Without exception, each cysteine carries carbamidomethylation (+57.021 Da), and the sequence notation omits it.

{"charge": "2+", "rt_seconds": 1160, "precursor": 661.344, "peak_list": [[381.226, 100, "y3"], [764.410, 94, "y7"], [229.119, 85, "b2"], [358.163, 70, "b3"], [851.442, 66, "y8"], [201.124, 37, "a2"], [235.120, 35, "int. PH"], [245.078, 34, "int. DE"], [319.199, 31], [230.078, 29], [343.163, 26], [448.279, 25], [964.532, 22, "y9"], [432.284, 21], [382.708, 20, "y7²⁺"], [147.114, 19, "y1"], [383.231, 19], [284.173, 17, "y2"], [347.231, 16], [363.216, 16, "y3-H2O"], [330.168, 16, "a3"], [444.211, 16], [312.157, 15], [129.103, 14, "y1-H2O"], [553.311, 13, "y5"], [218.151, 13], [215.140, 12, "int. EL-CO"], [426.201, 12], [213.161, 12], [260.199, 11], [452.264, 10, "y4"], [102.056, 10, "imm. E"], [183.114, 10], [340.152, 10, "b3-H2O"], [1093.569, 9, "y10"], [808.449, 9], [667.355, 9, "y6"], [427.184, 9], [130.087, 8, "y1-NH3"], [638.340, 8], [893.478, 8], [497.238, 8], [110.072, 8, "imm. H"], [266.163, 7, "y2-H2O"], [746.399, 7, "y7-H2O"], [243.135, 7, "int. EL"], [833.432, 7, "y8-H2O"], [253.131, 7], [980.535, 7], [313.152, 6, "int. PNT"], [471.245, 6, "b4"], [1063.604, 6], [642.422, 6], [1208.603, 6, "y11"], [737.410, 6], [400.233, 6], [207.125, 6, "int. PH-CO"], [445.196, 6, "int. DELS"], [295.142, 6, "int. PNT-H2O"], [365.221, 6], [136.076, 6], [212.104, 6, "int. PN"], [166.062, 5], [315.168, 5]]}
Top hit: LDELSPNTAPHK - 0.99
Intensity explained: 69%
Observed mass: 1320.673 Da
Residues whose order the peaks leave open: none

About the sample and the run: Taxon: Homo sapiens. Conditions of this sample: clinical group: histologically normal; time: adult; material: heart; extract: basic reversed-phase peptide fractionation; method: basic reversed-phase fractionation, LTQ Orbitrap Velos; fraction: 25. Spectra were acquired by HCD fragmentation.